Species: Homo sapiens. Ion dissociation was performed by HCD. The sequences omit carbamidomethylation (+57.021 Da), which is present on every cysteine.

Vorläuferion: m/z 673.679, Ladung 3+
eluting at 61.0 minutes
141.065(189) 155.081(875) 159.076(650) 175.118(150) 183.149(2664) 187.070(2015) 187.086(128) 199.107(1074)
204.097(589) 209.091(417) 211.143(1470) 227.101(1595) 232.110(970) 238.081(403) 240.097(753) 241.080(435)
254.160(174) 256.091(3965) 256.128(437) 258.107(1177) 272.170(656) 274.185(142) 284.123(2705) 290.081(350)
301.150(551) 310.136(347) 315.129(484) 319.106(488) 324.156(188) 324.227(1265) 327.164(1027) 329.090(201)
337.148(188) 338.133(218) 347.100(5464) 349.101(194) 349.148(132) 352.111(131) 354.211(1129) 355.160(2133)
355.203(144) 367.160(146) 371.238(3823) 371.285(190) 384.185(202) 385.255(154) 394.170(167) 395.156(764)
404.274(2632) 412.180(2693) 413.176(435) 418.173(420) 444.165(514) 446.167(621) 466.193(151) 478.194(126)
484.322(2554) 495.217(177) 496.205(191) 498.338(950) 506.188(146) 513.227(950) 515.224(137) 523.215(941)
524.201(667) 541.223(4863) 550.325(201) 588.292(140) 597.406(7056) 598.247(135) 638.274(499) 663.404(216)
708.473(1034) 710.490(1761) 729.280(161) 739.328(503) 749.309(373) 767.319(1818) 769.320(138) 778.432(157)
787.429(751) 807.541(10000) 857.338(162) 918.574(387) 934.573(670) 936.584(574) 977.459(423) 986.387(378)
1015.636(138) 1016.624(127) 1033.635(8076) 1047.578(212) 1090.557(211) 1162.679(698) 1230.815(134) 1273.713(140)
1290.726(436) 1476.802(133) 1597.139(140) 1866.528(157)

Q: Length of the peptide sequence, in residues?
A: Residues: 18.

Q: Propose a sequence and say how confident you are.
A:
- GECVPGEQEPEPILIPRV [near certain, 99%]

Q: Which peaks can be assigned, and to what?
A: 274.185: y2+, 371.238: y3+, 484.322: y4+, 597.406: y5+, 710.490: y6+, 807.541: y7+, 404.274: y7++, 936.584: y8+, 1033.635: y9+, 1162.679: y10+, 1290.726: y11+, 1476.802: y13+, 787.429: y14++, 187.070: b2+, 347.100: b3+, 446.167: b4+, 729.280: b7+, 857.338: b8+, 986.387: b9+, 354.211: y3-NH3+, 918.574: y8-H2O+, 1273.713: y11-NH3+, 329.090: b3-H2O+, 159.076: a2+, 319.106: a3+, 418.173: a4+, 155.081: internal PG, 183.149: internal PI-CO, 199.107: internal EP-CO, 209.091: internal EP-H2O, 211.143: internal PI, 227.101: internal EP, 240.097: internal EQ-H2O, 254.160: internal PR, 258.107: internal EQ, 284.123: internal PGE, 290.081: internal EC, 315.129: internal GEQ, 324.156: internal PEP, 324.227: internal PIL, 337.148: internal QEP-H2O, 355.160: internal QEP, 412.180: internal PGEQ, 541.223: internal PGEQE, 638.274: internal PGEQEP, 663.404: internal PEPILI

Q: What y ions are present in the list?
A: y2, y3, y4, y5, y6, y7, y8, y9, y10, y11, y13 and y14.

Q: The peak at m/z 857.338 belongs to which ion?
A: Identity of m/z 857.338: b8+ - the first 8 residues (GECVPGEQ), charge 1+.

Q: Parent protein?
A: Protein AMBP (AMBP, P02760), residues 186 to 203.